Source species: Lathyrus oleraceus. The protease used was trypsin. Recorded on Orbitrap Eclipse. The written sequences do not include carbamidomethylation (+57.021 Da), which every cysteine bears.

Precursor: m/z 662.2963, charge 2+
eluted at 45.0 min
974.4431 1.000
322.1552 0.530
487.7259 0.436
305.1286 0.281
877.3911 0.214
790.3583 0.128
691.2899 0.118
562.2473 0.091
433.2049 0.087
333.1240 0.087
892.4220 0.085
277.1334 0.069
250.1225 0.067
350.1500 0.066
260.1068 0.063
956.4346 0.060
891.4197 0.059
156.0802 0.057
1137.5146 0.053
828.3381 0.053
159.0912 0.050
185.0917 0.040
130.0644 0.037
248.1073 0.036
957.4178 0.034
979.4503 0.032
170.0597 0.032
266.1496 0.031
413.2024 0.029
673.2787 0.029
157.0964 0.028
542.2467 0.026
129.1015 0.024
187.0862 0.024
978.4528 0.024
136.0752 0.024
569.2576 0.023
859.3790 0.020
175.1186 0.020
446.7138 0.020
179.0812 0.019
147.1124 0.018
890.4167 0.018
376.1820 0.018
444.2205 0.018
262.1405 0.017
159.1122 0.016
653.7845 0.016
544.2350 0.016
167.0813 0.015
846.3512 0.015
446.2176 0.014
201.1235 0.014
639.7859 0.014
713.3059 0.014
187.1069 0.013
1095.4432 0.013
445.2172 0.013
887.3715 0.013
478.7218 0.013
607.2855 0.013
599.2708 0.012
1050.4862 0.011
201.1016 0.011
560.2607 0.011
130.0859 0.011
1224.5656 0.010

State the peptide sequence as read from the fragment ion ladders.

The precursor, m/z 662.2963 with charge state 2+, has neutral mass 1322.578 Da.

Here is the y series, read from the C-terminus and starting from water plus a proton (19.018):
y1 147.1124: +128.0946 = K
y2 262.1405: +115.0281 = D
y3 376.1820: +114.0415 = N
y4 433.2049: +57.0229 = G
y5 562.2473: +129.0424 = E
y6 691.2899: +129.0426 = E
y7 790.3583: +99.0684 = V
y8 877.3911: +87.0328 = S
y9 974.4431: +97.0520 = P
y10 1137.5146: +163.0715 = Y
The whole peptide (MH+) lies 186.07 above the last y ion, matching W

The peptide WYPSVEEGNDK is the match, with a theoretical mass of 1322.578 Da.

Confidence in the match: 0.99
Interpreted peaks: 129.1015 is y1-H2O, 130.0859 is y1-NH3, 136.0752 is immonium Y, 147.1124 is y1, 157.0964 is int. PS-CO, 159.0912 is immonium W, 159.1122 is int. SV-CO, 167.0813 is int. PS-H2O, 185.0917 is int. PS, 187.1069 is int. SV, 262.1405 is y2, 322.1552 is a2, 350.1500 is b2, 376.1820 is y3, 413.2024 is int. PSVE, 433.2049 is y4, 478.7218 is y9-H2O++, 487.7259 is y9++, 542.2467 is int. PSVEE, 544.2350 is y5-H2O, 562.2473 is y5, 569.2576 is y10++, 599.2708 is int. PSVEEG, 653.7845 is precursor-NH3++, 673.2787 is y6-H2O, 691.2899 is y6, 790.3583 is y7, 859.3790 is y8-H2O, 877.3911 is y8, 956.4346 is y9-H2O, 957.4178 is y9-NH3, 974.4431 is y9, 1137.5146 is y10